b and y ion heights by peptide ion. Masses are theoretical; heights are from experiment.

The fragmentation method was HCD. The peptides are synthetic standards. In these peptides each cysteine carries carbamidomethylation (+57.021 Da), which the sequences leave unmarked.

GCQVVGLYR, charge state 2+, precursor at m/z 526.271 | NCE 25
175.119 5 y1
218.059 37 b2
304.182 3 y5 2+
338.182 18 y2
346.118 39 b3
417.745 8 y7 2+
445.186 37 b4
451.266 7 y3
497.761 5 y8 2+
508.288 89 y4
544.255 12 b5
601.276 2 b6
607.356 100 y5
706.425 57 y6
714.360 3 b7
834.483 60 y7
877.424 1 b8

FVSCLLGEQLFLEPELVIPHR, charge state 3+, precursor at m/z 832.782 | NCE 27
175.119 5 y1
247.144 14 b2
334.176 3 b3
409.231 56 y3
480.785 48 y8 2+
522.315 19 y4
545.306 4 y9 2+
607.291 6 b5
621.383 14 y5
675.382 3 y11 2+
720.375 7 b6
734.467 13 y6
777.396 1 b7
863.510 6 y7
888.986 4 y15 2+
906.439 5 b8
945.528 6 y16 2+
960.562 100 y8
1002.070 3 y17 2+
1034.498 13 b9
1082.085 2 y18 2+
1089.605 26 y9
1125.601 13 y19 2+
1147.582 21 b10
1161.614 3 b20 2+
1202.689 17 y10
1294.650 11 b11
1349.758 14 y11
1407.734 2 b12
1462.842 3 y12
1536.777 5 b13
1776.964 2 y15

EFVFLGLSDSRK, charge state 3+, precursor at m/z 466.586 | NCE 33
147.113 18 y1
277.118 9 b2
296.656 12 y5 2+
353.198 9 y6 2+
376.187 5 b3
381.709 39 y7 2+
390.246 26 y3
438.251 61 y8 2+
505.273 9 y4
511.785 42 y9 2+
561.319 11 y10 2+
592.305 59 y5
705.389 15 y6
762.410 100 y7
875.495 22 y8

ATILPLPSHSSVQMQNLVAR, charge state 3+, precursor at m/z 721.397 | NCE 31
173.092 11 b2
175.119 12 y1
286.176 26 b3
685.354 14 y12 2+
777.396 100 y14 2+
831.451 9 y7
882.465 55 y16 2+
939.007 10 y17 2+
959.509 12 y8
1145.609 10 y10
1232.642 19 y11
1369.700 9 y12
1553.785 14 y14

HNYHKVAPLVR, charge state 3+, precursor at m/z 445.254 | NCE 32
175.119 49 y1
242.666 20 y4 2+
252.109 32 b2
274.187 9 y2
276.619 4 b4 2+
340.667 82 b5 2+
387.271 11 y3
390.201 28 b6 2+
391.766 5 y7 2+
415.172 37 b3
425.720 15 b7 2+
460.295 5 y8 2+
484.324 91 y4
552.231 18 b4
555.361 100 y5
598.849 4 y10 2+
654.430 86 y6
680.326 6 b5
782.525 18 y7
919.584 2 y8